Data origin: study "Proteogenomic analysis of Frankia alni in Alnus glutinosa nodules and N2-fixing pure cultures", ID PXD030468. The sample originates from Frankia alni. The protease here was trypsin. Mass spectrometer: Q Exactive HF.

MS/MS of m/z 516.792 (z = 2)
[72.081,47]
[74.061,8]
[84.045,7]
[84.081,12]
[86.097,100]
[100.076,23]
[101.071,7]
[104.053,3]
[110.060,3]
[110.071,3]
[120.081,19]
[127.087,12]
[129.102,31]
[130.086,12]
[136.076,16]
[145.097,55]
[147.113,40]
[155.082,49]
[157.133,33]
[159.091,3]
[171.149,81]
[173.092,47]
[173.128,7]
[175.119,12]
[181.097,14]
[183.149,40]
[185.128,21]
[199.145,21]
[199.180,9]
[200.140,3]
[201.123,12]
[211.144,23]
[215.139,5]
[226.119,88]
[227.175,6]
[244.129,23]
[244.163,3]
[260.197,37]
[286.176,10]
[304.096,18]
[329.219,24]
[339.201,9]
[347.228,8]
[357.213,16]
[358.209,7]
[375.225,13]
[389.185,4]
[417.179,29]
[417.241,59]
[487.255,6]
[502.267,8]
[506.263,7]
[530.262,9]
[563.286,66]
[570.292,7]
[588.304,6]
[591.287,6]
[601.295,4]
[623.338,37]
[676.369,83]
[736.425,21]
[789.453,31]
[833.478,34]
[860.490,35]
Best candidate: ATAILGMDIK [99%]
Mods: none; Calculated mass: 1031.5685 Da; Cleavages seen: 8 of 9; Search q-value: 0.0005; Protein match: Succinate--CoA ligase [ADP-forming] subunit beta (sucC, Q0RRK0); Position in protein: 89-98; Protein's organism: Frankia alni; Measured neutral mass: 1031.569 Da
Fragment annotation:
74.061  immonium T
84.081  immonium K-NH3
86.097  immonium L/I
104.053  immonium M
129.102  y1-H2O
130.086  y1-NH3
145.097  a2
147.113  y1
155.082  b2-H2O
157.133  int AI-CO
173.092  b2
185.128  int AI
199.180  int IL-CO
226.119  b3-H2O
227.175  int IL
244.129  b3
260.197  y2
286.176  int TAI
304.096  int GMD
329.219  a4
339.201  b4-H2O
357.213  b4
375.225  y3
417.179  int LGMD
506.263  y4
563.286  y5
676.369  y6
789.453  y7
860.490  y8